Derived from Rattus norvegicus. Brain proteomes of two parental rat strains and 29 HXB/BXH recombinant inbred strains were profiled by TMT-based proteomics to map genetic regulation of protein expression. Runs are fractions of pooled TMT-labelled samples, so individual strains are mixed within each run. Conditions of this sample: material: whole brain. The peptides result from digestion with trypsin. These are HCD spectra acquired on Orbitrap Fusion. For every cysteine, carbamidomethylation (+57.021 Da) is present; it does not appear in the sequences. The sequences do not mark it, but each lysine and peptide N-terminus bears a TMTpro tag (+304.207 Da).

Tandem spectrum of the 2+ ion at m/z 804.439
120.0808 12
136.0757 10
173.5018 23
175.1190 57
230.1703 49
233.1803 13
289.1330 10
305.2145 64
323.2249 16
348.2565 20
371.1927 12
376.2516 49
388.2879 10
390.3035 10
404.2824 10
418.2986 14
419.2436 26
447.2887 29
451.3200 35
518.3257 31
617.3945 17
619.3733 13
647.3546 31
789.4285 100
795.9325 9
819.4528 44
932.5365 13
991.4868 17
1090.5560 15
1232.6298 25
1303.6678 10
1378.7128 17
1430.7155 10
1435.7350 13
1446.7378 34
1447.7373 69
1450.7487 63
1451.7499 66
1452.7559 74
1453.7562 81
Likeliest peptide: AAAVSDIQELMR
Assignment confidence: 0.99
Modifications: only the fixed ones | Molecular formula: C62[13C]7H119N17[15N]2O22S | Bonds covered: 8 of 11 | Protein match: 26S proteasome non-ATPase regulatory subunit 9 (Psmd9, Q9WTV5) | Residues: 17-28
Interpreted peaks:
120.0808 12 none
136.0757 10 none
173.5018 23 none
175.1190 57 y1
230.1703 49 none
233.1803 13 none
289.1330 10 y2-NH3
305.2145 64 intact tag
323.2249 16 none
348.2565 20 a1
371.1927 12 internal-IQE
376.2516 49 b1
388.2879 10 none
390.3035 10 none
404.2824 10 none
418.2986 14 none
419.2436 26 y3
447.2887 29 b2
451.3200 35 none
518.3257 31 b3
617.3945 17 b4
619.3733 13 none
647.3546 31 none
789.4285 100 y6
795.9325 9 precursor-NH3++
819.4528 44 b6
932.5365 13 b7
991.4868 17 y8
1090.5560 15 y9
1232.6298 25 y11
1303.6678 10 none
1378.7128 17 none
1430.7155 10 none
1435.7350 13 none
1446.7378 34 none
1447.7373 69 none
1450.7487 63 none
1451.7499 66 none
1452.7559 74 none
1453.7562 81 none